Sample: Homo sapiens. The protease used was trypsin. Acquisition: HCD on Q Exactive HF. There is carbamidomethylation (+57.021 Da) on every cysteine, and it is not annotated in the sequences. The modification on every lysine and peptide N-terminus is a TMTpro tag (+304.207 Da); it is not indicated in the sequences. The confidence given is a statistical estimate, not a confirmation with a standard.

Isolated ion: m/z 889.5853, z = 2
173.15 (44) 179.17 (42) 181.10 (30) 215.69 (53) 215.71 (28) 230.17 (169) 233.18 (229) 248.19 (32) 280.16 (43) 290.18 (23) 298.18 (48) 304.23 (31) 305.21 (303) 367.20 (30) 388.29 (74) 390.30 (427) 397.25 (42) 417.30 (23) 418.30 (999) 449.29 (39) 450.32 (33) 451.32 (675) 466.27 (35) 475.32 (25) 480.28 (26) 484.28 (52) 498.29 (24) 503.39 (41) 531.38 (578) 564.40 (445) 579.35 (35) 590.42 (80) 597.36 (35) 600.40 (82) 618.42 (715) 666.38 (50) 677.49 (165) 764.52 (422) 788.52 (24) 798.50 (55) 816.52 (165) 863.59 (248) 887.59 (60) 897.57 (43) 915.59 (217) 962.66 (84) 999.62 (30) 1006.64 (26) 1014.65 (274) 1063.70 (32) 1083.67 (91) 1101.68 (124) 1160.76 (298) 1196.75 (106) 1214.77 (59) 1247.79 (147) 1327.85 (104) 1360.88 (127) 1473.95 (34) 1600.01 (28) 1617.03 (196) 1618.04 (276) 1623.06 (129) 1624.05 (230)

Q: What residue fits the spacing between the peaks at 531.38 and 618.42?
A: The interval measures 87.04 and matches serine (S), residue mass 87.03.

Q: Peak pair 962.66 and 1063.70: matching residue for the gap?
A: A difference of 101.04 is observed; it matches threonine (T), residue mass 101.05.

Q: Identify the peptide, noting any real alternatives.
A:
#1 ILSPTVVSILK (99%)

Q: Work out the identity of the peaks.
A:
int LSP-H2O: 280.16
int LSP: 298.18
cleaved tag: 305.21
a1+: 390.30
int PTVV: 397.25
b1+: 418.30
y1+: 451.32
int PTVVS: 484.28
a2+: 503.39
b2+: 531.38
y2+: 564.40
a3+: 590.42
int PTVVSI: 597.36
b3-H2O+: 600.40
b3+: 618.42
y3+: 677.49
y4+: 764.52
a5+: 788.52
b5-H2O+: 798.50
b5+: 816.52
y5+: 863.59
a6+: 887.59
b6-H2O+: 897.57
b6+: 915.59
y6+: 962.66
b7+: 1014.65
y7+: 1063.70
b8-H2O+: 1083.67
b8+: 1101.68
y8+: 1160.76
b9-H2O+: 1196.75
b9+: 1214.77
y9+: 1247.79
b10+: 1327.85
y10+: 1360.88

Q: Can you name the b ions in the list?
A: b1, b2, b3, b5, b6, b7, b8, b9 and b10.

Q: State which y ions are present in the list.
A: y1, y2, y3, y4, y5, y6, y7, y8, y9 and y10.

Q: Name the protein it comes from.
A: Kinesin-like protein KIF11 (KIF11, P52732), residues 639 to 649.